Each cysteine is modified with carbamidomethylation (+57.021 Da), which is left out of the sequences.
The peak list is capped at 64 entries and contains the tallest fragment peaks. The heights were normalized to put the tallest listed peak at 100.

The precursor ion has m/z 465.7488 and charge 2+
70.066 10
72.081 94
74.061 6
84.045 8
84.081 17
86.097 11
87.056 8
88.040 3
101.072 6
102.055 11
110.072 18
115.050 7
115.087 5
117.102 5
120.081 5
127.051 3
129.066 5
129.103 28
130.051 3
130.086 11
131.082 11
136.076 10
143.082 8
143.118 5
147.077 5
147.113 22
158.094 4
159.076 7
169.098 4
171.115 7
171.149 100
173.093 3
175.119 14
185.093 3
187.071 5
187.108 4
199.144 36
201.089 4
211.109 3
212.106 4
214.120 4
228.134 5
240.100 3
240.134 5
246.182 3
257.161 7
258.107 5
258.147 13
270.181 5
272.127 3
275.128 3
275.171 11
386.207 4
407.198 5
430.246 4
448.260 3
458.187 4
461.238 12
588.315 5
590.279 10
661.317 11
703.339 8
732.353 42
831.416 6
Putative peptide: VVAAEGEQK
Probability correct: 0.99
Also possible: none found
Formula: C39H67N11O15 | Mass error: +1.3 ppm | Bonds covered: 7 of 8 | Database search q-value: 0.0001 | Precursor neutral mass: 929.483 Da | Order taken from the database: G6-E7
Annotation:
147.113  y1
275.171  y2
461.238  y4
590.279  y5
661.317  y6
732.353  y7
831.416  y8
199.144  b2
270.181  b3
129.103  y1-18
130.086  y1-17
257.161  y2-18
258.147  y2-17
386.207  y3-18
171.149  a2
115.087  int(AA-28)
143.082  int(AA)
143.118  int(VA-28)
159.076  int(EG-28)
171.115  int(VA)
173.093  int(AE-28)
187.071  int(EG)
201.089  int(AE)
240.100  int(EQ-18)
258.107  int(EQ)
72.081  imm V
84.045  imm E-18
84.081  imm K-17
101.072  imm Q
102.055  imm E

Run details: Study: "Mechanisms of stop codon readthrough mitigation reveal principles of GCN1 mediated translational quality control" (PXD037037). The study's record names Caenorhabditis elegans and Homo sapiens. For digestion, trypsin was used. For these measurements the instrument was Q Exactive HF and fragmentation was done by HCD.